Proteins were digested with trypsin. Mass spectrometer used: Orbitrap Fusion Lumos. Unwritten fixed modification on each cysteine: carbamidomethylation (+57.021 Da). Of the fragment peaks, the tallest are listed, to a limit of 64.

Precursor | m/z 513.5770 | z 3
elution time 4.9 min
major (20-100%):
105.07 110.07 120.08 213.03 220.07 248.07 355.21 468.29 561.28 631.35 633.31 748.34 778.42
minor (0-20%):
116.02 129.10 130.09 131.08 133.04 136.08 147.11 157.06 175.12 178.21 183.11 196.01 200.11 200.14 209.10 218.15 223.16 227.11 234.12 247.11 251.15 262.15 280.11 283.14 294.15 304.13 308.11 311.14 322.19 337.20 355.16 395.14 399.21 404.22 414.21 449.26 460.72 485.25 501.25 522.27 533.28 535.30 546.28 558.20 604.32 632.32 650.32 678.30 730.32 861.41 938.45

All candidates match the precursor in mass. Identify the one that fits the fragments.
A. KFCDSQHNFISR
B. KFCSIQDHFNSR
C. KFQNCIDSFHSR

KFQNCIDSFHSR, labeled C. Totals of matched b and y ions: 2 for A, 2 for B and 10 for C.

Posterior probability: 99%
Identified fragments: imm. H 110.07, imm. F 120.08, imm. C(cam) 133.04, y(1)+ 175.12, y(3)++ 200.11, y(2)+ 262.15, y(3)+ 399.21, b(3)+ 404.22, b(4)-NH3+ 501.25, y(4)+ 546.28, y(5)+ 633.31, b(5)+ 678.30, y(6)-H2O+ 730.32, y(6)+ 748.34, y(7)+ 861.41